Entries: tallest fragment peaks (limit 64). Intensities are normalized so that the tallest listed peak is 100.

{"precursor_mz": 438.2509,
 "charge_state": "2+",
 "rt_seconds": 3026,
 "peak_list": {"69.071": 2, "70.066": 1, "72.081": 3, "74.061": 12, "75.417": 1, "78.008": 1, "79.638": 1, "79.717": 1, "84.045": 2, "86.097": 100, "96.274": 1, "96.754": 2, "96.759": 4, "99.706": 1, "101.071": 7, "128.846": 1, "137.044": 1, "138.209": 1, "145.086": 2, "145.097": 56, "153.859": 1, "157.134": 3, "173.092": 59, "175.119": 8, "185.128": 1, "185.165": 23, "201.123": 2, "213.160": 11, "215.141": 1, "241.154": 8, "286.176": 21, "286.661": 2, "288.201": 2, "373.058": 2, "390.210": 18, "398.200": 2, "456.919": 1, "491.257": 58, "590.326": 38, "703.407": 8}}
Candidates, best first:
1. TAIVTGSAR - 99%
Formula: C36H66N12O13; Calculated monoisotopic mass: 874.4872 Da; Mass error: +0.0 ppm; Intensity explained: 89%; Protein: 15-hydroxyprostaglandin dehydrogenase [NAD(+)] (TRIADDRAFT_37607, B3RVY5); Protein positions: 9-17; Neutral mass: 874.487 Da
Explained peaks:
immonium L/I 86.097
b2 173.092
y5 491.257
a2 145.097
y6 590.326
internal IV-CO 185.165
b3 286.176
y4 390.210
a1 74.061
internal IV 213.160
y7 703.407
y1 175.119
internal AI-CO 157.134
immonium V 72.081
internal VT 201.123
y6-H2O(2+) 286.661
internal AI 185.128

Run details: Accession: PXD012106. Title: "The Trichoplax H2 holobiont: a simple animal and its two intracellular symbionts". Taxon: Trichoplax sp. H2. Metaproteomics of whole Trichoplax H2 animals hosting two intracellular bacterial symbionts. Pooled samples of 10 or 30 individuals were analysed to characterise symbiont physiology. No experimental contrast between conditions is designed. Recorded for this sample: material: whole animals. The digest was prepared with trypsin. Tandem mass spectra were obtained on Q Exactive by means of HCD fragmentation.